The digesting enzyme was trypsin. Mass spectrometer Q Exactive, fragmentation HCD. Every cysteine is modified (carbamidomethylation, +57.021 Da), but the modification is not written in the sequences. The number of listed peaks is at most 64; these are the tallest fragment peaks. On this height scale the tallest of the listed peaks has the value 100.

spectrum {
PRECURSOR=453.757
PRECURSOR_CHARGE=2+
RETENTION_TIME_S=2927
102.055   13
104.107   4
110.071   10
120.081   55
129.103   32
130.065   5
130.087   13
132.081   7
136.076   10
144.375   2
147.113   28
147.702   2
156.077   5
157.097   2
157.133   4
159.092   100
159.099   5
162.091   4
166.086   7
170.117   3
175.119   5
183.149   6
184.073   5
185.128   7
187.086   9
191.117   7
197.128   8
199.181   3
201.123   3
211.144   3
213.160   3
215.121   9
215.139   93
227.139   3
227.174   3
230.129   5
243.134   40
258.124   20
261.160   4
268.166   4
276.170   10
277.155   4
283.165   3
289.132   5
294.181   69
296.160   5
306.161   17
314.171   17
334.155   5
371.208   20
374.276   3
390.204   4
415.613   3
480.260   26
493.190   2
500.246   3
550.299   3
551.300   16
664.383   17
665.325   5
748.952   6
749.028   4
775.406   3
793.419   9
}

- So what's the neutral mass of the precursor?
  With 1.00728 as the proton mass, (m/z − 1.00728) × 2 = 905.499 Da.

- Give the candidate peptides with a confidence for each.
  IELAWFK [95%]

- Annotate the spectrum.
  - 102.055: immonium E
- 120.081: immonium F
- 129.103: y1-H2O
- 130.087: y1-NH3
- 147.113: y1
- 157.133: int LA-CO
- 159.092: immonium W
- 185.128: int LA
- 215.139: a2
- 230.129: int AW-CO
- 243.134: b2
- 258.124: int AW
- 276.170: y2-H2O
- 277.155: y2-NH3
- 294.181: y2
- 296.160: int ELA-H2O
- 306.161: int WF-CO
- 314.171: int ELA
- 334.155: int WF
- 371.208: int LAW
- 480.260: y3
- 551.300: y4
- 664.383: y5
- 793.419: y6

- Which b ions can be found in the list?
  b2.

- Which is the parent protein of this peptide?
  Ig-like domain-containing protein (A0A1I8ITN0), residues 1254 to 1260 (other genes whose proteins hold it: 6).

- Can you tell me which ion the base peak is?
  m/z 159.092, ion immonium W, the immonium ion of tryptophan.